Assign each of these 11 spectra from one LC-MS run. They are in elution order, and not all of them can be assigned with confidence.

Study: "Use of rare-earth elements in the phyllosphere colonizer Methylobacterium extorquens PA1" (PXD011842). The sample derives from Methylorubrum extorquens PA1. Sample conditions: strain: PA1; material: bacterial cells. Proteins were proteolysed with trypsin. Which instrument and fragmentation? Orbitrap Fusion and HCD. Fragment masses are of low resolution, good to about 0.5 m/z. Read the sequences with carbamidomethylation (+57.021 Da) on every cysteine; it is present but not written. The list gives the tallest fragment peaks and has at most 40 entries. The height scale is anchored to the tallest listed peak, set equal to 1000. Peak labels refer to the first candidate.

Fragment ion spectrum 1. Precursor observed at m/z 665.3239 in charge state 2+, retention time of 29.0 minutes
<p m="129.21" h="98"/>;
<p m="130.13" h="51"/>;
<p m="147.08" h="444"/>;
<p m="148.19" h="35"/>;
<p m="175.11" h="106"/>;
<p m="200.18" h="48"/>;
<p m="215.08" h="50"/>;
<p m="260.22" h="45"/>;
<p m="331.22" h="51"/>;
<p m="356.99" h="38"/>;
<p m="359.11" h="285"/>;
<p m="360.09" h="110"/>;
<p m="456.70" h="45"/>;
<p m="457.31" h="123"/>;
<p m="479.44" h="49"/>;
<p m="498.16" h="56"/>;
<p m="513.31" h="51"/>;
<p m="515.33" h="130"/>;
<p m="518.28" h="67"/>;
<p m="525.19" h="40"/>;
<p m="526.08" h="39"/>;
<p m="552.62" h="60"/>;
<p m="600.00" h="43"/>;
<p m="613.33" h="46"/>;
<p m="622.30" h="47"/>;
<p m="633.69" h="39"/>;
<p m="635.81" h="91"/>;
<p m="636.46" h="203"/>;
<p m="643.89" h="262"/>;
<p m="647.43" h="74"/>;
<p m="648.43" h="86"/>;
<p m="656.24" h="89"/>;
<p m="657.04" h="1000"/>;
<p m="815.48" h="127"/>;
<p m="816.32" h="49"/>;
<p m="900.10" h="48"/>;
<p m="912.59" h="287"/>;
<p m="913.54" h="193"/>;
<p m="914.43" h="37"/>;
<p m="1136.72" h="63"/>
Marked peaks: 175.11 = y1 +R, 518.28 = y4 +TIE, 647.43 = y5 +E, 815.48 = y7 +AP, 200.18 = b1 +(+43.01)-R, 515.33 = b4 +AED, 912.59 = y8-H2O, 498.16 = b4-NH3, 656.24 = precursor-H2O^2, 816.32 = y7+i
Best match: (+43.01)-RAEDAPETIER 0.80

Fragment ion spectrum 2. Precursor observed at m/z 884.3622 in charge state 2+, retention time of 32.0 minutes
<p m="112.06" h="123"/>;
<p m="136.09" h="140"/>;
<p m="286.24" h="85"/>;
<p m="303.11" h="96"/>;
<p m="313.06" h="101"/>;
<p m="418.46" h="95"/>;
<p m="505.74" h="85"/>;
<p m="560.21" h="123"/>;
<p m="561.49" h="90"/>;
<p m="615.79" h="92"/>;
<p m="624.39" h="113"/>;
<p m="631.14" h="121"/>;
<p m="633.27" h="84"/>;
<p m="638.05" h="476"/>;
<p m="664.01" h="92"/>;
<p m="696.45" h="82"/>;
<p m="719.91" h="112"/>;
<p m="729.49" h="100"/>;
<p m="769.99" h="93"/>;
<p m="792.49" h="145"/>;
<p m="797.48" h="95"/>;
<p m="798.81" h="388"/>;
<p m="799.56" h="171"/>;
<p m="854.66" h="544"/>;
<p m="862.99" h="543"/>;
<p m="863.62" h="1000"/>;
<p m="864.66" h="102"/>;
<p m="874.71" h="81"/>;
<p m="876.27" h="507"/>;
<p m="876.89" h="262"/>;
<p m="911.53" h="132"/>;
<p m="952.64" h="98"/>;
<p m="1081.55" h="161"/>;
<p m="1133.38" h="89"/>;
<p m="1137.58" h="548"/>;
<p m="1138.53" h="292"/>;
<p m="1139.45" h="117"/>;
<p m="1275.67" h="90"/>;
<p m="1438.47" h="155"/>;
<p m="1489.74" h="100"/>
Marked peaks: 792.49 = y7, 952.64 = y8 +C, 1137.58 = y10 +GQ, 638.05 = y11^2 +H, 769.99 = y13^2 +TY, 798.81 = y14^2 +G, 631.14 = b5, 797.48 = b14^2, 286.24 = y3-NH3, 313.06 = b3-H2O, 303.11 = y3 or a3, 876.27 = precursor-NH3^2, 136.09 = immonium Y, 1138.53 = y10+i
Best match: (+43.01)-EGTYHGQCSELCGAR 0.80

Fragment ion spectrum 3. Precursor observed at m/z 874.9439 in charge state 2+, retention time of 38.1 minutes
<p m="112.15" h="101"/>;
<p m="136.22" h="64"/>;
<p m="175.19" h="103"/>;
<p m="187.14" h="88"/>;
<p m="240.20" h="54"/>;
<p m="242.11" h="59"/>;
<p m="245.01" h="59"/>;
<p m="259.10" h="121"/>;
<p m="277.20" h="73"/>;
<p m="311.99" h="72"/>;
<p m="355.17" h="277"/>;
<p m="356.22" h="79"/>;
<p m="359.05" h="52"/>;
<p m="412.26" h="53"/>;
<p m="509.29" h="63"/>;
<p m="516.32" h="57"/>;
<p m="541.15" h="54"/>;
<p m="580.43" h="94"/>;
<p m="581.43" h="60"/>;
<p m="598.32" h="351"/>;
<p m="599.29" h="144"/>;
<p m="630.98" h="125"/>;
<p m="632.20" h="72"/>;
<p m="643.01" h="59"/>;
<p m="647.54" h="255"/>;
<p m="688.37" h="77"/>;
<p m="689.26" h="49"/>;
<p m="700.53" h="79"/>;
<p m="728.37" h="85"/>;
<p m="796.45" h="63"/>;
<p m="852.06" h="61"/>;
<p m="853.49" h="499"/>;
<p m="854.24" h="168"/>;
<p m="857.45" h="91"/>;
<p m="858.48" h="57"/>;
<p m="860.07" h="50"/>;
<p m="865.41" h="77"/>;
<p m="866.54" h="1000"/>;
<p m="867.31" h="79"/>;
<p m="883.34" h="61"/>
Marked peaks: 175.19 = y1 +R, 647.54 = y12^2, 242.11 = b2 +(+43.01)-VV, 796.45 = b7, 883.34 = b8 +S, 865.41 = b8-H2O
Best match: (+43.01)-VVVDRSPSSSSTTVER 0.30; PGAARRESGAGAASTPHR 0.05

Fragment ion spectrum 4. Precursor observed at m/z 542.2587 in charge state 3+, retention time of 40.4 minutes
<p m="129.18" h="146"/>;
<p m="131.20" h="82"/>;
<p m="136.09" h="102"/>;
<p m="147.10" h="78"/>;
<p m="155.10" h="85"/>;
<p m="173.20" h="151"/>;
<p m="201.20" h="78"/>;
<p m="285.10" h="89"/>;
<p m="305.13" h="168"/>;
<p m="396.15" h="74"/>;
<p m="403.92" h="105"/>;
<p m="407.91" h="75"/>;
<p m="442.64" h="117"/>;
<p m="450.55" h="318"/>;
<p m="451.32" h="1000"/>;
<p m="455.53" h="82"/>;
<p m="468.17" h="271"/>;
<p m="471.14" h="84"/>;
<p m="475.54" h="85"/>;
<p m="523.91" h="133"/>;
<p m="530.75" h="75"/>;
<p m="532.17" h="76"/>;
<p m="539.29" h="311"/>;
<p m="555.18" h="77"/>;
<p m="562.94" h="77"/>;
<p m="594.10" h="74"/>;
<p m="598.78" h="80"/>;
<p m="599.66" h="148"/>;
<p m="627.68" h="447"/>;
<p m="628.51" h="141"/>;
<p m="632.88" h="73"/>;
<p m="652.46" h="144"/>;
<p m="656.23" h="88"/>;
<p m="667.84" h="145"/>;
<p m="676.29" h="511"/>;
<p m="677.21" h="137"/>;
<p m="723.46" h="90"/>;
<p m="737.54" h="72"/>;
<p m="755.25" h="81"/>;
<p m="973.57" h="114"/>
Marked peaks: 147.10 = y1 +K, 305.13 = y3 +GT, 468.17 = y4 +Y, 539.29 = y5 +A, 652.46 = y6 +I, 723.46 = y7 +A, 676.29 = y12^2, 755.25 = y14^2 +GT, 173.20 = b2 +N(+0.98)G, 973.57 = b9, 129.18 = y1-H2O, 155.10 = b2-H2O, 442.64 = b8-H2O^2, 136.09 = immonium Y
Best match: N(+0.98)GTFHSEQAIAYGTK 0.95
Intensity explained: 38%

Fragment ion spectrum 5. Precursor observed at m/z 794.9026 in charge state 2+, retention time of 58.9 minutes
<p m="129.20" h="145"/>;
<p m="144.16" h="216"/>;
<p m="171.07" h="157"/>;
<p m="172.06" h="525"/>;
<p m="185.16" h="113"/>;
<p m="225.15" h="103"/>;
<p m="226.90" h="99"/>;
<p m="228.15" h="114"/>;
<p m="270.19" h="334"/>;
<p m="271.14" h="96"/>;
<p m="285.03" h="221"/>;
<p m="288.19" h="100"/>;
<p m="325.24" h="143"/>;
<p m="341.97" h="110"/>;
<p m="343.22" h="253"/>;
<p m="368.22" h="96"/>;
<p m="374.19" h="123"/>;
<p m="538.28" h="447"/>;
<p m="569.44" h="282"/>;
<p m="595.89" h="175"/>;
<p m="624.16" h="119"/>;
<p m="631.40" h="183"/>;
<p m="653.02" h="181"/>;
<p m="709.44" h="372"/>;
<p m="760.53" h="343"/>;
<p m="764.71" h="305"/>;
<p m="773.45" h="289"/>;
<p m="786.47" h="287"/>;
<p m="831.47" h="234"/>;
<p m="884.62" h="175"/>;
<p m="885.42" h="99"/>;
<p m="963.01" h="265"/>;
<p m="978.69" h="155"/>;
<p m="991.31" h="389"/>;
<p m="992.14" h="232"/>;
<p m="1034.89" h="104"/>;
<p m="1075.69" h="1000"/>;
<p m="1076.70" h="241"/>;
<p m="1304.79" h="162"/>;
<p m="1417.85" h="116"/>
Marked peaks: 374.19 = y3 +VKK, 631.40 = y6 +AGE, 760.53 = y7 +E, 831.47 = y8 +A, 978.69 = y9 +F, 1075.69 = y10 +P, 538.28 = y10^2, 595.89 = y11^2 +D, 1304.79 = y13 +GG, 653.02 = y13^2, 1417.85 = y14 +L, 709.44 = y14^2, 172.06 = b1 +(+43.01)-Q, 285.03 = b2 +L, 129.20 = y1-H2O, 325.24 = b3-NH3, 144.16 = a1, 1076.70 = y10+i
Best match: (+43.01)-QLGGDPFAEAGEVKK 0.90
Intensity explained: 55%

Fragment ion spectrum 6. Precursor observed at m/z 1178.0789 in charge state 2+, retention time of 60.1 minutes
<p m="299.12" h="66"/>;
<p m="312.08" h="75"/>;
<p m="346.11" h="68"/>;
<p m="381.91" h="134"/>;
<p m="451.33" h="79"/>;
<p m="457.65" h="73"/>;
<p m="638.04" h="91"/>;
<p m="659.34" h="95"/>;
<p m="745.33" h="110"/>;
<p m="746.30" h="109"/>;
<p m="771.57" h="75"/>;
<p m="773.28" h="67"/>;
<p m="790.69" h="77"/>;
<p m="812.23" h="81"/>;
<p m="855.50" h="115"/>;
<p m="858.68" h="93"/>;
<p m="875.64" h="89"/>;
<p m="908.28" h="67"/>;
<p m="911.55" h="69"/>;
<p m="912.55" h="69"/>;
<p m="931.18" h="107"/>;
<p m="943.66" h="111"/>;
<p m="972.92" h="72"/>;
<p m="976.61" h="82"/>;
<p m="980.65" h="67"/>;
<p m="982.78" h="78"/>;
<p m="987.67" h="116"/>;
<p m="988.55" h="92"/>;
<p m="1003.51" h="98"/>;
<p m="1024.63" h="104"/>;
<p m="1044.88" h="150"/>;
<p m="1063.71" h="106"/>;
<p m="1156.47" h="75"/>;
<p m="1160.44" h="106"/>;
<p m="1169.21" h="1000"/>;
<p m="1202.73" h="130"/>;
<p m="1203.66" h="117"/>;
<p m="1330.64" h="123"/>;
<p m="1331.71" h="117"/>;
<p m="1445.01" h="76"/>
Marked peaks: 745.33 = y7, 987.67 = y9 +LE, 1202.73 = y11 +TN, 1330.64 = y12 +K, 1044.88 = y19^2, 381.91 = b3 +EHD, 911.55 = b8, 1024.63 = b9 +L, 812.23 = a7, 988.55 = y9+i, 1203.66 = y11+i, 1331.71 = y12+i
Best match: EHDIEDTALKTNLEAAEEVAR via the M+1 peak 0.90
Intensity explained: 29%

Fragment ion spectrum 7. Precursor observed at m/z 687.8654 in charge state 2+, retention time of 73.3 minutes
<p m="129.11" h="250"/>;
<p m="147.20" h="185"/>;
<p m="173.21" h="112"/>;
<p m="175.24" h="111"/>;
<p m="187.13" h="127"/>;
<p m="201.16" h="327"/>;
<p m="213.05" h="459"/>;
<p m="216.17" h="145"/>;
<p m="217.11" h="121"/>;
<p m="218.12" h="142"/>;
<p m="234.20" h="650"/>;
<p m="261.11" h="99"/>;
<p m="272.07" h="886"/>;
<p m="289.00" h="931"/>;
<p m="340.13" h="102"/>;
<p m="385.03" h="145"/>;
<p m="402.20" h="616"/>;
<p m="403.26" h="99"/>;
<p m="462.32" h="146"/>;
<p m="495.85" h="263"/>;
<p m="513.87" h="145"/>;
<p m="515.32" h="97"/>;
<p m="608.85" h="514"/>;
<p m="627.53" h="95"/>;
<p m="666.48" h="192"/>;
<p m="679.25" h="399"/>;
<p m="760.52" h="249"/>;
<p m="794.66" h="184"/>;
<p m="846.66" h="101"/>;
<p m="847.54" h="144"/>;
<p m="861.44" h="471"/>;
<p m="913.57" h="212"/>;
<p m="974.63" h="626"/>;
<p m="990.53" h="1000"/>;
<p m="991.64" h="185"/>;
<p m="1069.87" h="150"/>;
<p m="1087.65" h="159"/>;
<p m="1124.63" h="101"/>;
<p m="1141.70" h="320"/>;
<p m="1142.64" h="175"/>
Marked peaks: none
Best match: no peptide assigned

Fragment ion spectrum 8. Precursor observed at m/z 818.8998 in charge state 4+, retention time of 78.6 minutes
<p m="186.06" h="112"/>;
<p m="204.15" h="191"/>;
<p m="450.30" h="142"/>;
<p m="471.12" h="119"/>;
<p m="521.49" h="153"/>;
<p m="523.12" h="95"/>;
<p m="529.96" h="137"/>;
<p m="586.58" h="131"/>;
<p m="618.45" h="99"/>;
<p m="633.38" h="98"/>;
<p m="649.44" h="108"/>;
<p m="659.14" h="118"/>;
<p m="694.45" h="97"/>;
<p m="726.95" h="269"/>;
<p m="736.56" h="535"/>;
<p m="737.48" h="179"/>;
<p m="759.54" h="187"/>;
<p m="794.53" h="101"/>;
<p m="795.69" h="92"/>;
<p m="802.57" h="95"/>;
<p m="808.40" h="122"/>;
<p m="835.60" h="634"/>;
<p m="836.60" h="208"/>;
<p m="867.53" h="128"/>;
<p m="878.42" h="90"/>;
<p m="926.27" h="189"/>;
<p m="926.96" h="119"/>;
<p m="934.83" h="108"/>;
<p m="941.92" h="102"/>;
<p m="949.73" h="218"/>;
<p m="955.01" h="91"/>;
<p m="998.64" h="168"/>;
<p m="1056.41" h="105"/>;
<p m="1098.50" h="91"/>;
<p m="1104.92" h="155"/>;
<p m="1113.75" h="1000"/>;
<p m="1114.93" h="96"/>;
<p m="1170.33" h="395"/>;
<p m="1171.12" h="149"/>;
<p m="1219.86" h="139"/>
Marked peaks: 204.15 = y2 +GK, 450.30 = y4 +FV, 521.49 = y5 +A, 649.44 = y6 +Q, 736.56 = y7 +S, 835.60 = y8 +V, 934.83 = y9 +V, 618.45 = b5, 802.57 = b7 +AI, 529.96 = b10^2 +ANA, 633.38 = b17^3, 998.64 = b18^2 +V, 1056.41 = b19^2 +D, 1113.75 = b20^2 +D, 1170.33 = b21^2 +L, 1219.86 = b22^2 +V, 737.48 = y7+i, 836.60 = y8+i
Best match: KCLESAIANAENN(+0.98)HDLDVDDLVVSQAFVGK 0.30; KCLESAIANAEN(+0.98)NHDLDVDDLVVSQAFVGK 0.30; KCLESAIAN(+0.98)AENNHDLDVDDLVVSQAFVGK 0.20

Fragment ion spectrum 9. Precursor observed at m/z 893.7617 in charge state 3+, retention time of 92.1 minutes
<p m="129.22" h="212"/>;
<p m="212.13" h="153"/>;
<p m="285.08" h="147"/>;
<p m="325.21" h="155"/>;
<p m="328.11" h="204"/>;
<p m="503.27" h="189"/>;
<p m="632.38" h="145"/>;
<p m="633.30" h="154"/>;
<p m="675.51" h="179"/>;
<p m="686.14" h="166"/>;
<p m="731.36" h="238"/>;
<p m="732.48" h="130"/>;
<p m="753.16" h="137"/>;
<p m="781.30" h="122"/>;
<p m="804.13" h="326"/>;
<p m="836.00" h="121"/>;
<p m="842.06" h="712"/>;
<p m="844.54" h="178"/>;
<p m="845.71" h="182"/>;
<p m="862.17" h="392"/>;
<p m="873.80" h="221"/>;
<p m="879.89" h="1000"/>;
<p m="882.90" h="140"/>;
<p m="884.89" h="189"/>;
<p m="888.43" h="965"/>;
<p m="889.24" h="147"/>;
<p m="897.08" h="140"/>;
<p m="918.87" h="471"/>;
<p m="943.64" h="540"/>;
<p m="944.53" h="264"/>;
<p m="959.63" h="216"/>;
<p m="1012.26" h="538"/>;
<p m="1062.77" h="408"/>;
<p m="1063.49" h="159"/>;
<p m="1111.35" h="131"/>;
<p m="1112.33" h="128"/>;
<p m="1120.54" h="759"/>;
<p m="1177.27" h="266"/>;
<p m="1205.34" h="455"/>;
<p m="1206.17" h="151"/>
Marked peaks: 503.27 = y4, 632.38 = y5 +E, 731.36 = y6 +V, 844.54 = y7 +I, 959.63 = y8 +D, 862.17 = y14^2, 943.64 = y15^2 +Y, 1012.26 = y16^2 +H, 1062.77 = y17^2 +T, 1205.34 = y20^2 +GLD, 804.13 = y20^3, 842.06 = y21^3 +N, 328.11 = b3 +(+43.01)-ING, 918.87 = b15^2, 753.16 = b12-H2O^2, 129.22 = a1, 836.00 = b21^3 or y21-H2O^3, 732.48 = y6+i
Best match: (+43.01)-INGLDTHYMYRDVVDIVEACPR 0.80

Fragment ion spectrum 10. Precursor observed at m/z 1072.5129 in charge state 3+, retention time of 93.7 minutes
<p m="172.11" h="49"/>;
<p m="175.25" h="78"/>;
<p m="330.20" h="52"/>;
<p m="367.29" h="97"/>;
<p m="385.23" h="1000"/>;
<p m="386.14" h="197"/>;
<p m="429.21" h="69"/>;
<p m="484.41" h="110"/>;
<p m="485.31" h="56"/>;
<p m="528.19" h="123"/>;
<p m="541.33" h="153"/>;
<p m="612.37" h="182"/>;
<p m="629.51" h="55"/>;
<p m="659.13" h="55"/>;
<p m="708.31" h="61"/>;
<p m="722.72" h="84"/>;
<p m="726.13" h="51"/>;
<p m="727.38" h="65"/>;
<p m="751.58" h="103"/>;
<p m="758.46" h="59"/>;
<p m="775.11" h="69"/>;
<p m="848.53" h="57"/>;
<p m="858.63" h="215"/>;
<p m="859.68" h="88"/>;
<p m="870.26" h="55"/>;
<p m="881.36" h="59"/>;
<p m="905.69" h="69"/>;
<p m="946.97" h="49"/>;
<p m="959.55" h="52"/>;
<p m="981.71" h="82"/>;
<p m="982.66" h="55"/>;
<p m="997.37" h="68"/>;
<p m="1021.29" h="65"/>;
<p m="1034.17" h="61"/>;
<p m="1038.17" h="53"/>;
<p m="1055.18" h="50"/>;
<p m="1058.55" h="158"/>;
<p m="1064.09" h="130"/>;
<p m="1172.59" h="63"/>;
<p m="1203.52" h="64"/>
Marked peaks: 175.25 = y1 +R, 385.23 = y3 +PL, 484.41 = y4 +V, 541.33 = y5 +G, 612.37 = y6 +A, 727.38 = y7 +D, 858.63 = y8 +M, 1058.55 = y10 +SL, 528.19 = b5, 758.46 = b7 +TE, 959.55 = b9 +SN, 367.29 = y3-H2O, 1172.59 = b12-H2O, 386.14 = y3+i, 859.68 = y8+i
Best match: VVSEITESNGSSSM(+15.99)ASVCGGSLSLMDAGVPLR via the M+2 peak 0.85
Intensity explained: 62%

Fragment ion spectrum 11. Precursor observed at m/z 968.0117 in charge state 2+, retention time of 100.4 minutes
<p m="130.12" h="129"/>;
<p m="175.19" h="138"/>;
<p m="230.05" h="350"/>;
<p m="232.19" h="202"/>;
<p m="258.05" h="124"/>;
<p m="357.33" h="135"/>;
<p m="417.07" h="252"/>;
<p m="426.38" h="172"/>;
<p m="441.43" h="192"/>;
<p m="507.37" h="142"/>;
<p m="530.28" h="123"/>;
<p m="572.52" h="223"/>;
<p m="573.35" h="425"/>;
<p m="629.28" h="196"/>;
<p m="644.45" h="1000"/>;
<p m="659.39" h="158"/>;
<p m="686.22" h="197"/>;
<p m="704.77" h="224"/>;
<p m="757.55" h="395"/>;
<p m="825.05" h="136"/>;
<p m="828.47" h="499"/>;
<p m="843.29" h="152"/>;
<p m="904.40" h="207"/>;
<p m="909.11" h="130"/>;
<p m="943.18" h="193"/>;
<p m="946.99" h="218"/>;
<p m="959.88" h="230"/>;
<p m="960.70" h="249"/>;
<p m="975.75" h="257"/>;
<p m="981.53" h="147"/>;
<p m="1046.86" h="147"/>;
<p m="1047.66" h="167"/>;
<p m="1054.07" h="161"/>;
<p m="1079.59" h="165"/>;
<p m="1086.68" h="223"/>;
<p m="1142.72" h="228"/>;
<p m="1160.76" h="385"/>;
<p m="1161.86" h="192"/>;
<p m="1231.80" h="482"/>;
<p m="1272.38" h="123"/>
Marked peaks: 175.19 = y1 +R, 232.19 = y2 +G, 530.28 = y5 +INA, 644.45 = y7 +GG, 757.55 = y8 +I, 828.47 = y9 +A, 975.75 = y10 +F, 1046.86 = y11 +A, 1160.76 = y12 +N, 1231.80 = y13 +A, 960.70 = b10, 573.35 = b6-H2O, 1161.86 = y12+i
Best match: ALSFN(+0.98)GLANAFAIGGINAGR 0.90
Intensity explained: 47%